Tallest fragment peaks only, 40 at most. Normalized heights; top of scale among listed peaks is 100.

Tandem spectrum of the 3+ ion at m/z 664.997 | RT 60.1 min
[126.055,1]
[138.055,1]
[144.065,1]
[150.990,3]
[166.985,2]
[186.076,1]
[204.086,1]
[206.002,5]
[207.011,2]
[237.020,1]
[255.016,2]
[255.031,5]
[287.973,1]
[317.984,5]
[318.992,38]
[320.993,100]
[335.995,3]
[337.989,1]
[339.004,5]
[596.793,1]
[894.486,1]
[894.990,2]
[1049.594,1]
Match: VTTAIDEAPYTNSPVAESK (60%)
Labelled peaks: 596.793 y11(2+)

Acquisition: Sample species: Brugia malayi. Sample details: material: whole worms; time: adult female; treatment: PNGase F deglycosylation in 18O water; extract: total tryptic peptides (no enrichment). Digested with trypsin. Instrument = Q Exactive; fragmentation = HCD.